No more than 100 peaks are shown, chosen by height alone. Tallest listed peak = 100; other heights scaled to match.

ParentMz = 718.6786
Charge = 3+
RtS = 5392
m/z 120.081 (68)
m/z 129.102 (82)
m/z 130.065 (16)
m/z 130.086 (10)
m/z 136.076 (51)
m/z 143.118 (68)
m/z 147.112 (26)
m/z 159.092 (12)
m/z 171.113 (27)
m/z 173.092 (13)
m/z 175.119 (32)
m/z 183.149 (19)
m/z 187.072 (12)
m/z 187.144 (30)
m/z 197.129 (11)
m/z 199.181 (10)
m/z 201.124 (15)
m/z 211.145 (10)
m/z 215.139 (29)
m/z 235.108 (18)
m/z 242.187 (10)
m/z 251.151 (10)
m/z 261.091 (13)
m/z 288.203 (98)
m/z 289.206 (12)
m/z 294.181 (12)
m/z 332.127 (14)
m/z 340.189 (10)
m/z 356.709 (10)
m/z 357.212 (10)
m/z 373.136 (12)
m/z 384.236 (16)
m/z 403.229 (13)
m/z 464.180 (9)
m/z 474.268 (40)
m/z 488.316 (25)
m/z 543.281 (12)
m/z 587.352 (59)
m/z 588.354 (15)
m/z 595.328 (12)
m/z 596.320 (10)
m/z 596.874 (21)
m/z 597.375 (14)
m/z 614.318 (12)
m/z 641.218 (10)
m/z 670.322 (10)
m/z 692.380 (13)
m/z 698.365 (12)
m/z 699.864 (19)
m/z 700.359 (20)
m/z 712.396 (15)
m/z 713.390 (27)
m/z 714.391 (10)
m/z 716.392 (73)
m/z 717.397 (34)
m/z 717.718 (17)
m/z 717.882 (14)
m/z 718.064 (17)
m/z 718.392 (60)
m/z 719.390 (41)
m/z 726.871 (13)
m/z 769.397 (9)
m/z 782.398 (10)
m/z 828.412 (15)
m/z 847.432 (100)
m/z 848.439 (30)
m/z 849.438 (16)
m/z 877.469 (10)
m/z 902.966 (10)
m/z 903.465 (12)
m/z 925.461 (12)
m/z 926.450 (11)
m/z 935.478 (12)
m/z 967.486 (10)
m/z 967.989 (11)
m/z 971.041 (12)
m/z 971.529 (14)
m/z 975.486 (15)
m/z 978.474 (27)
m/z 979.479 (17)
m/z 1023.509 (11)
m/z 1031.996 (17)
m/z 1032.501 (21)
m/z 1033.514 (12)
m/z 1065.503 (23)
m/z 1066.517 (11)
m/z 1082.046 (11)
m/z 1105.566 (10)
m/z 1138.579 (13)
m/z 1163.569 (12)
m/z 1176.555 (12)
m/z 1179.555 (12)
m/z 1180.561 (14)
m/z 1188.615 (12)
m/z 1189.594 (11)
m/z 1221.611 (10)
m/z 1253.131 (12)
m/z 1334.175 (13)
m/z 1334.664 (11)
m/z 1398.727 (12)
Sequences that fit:
  LKDADAVN[Deamidated]FNSMMEIADLR 98%
Chemical formula: C91H148N24O32S2
Precursor mass error: +0.3 ppm
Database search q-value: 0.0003
Neutral mass: 2153.014 Da
Identified fragments: 120.081 -> Imm-F, 175.119 -> y1, 242.187 -> b2, 288.203 -> y2, 289.206 -> y2 M+1, 294.181 -> y5^2, 340.189 -> b3-17, 373.136 -> internal-DADA, 403.229 -> y3, 464.180 -> internal-N[Deamidated]FNS, 474.268 -> y4, 543.281 -> b5, 587.352 -> y5, 588.354 -> y5 M+1, 614.318 -> b6, 713.390 -> b7, 714.391 -> b7 M+1, 716.392 -> y6, 717.397 -> y6 M+1, 828.412 -> b8, 847.432 -> y7, 848.439 -> y7 M+1, 849.438 -> y7 M+2, 975.486 -> b9, 978.474 -> y8, 979.479 -> y8 M+1, 1065.503 -> y9, 1176.555 -> b11, 1179.555 -> y10, 1180.561 -> y10 M+1

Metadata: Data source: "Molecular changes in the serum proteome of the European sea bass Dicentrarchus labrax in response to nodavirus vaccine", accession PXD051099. Sample species: Dicentrarchus labrax. Digestion was done with trypsin. Mass spectrometer used: Orbitrap Exploris 480.